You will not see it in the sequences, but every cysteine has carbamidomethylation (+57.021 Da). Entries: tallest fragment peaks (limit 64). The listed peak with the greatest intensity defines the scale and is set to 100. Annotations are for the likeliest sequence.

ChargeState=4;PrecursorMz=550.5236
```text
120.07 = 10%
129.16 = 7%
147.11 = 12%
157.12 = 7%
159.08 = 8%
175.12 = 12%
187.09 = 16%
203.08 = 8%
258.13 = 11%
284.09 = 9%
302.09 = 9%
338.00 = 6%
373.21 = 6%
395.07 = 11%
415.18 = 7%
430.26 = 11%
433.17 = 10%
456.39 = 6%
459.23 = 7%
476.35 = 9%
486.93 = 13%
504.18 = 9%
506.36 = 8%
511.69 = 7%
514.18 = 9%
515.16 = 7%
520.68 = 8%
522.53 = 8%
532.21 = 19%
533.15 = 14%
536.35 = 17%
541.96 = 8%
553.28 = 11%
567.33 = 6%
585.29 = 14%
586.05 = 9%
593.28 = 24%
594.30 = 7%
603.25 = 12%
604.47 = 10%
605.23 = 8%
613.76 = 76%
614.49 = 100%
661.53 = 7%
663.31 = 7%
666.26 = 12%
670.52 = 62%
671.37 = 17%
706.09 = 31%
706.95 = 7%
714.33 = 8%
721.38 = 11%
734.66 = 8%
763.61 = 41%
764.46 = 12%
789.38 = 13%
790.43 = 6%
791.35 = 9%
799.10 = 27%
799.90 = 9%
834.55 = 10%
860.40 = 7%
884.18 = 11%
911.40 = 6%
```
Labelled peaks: 175.12 is y1, 373.21 is y3, 187.09 is y3^2+, 536.35 is y4, 593.28 is y5, 721.38 is y6, 911.40 is y7, 456.39 is y7^2+, 613.76 is y10^2+, 670.52 is y11^2+, 706.09 is y12^2+, 763.61 is y13^2+, 799.10 is y14^2+, 834.55 is y15^2+, 884.18 is y16^2+, 203.08 is b2, 433.17 is b4, 532.21 is b5, 603.25 is b6, 789.38 is b8, 860.40 is b9, 157.12 is y1-H2O, 415.18 is b4-H2O, 514.18 is b5-H2O, 504.18 is a5, 585.29 is b6-H2O or y9^2+, 594.30 is y5 isotope, 790.43 is b8 isotope
Best candidate: MATEVAADALGEEW(kyn)KGYVVR
Probability correct: 0.90
PTMs: oxidation to kynurenine on W14; Molecular formula: C96H151N25O32S; Error: -1.1 ppm; Matched intensity: 53%; Cleavages seen: 14 of 19; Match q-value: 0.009; From protein: Small ribosomal subunit protein eS6 (Rps6, P62754); Protein positions: 32-51; Stretches of unproven order: M1-A2, T3-E4, G11-E13

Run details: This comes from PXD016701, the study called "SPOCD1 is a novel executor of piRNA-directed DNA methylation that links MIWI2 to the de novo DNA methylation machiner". Sampled organism(s): Mus musculus. Proteins were proteolysed with trypsin. Recorded with HCD fragmentation (instrument: Orbitrap Fusion Lumos). Expect fragment mass errors of up to 0.5 m/z.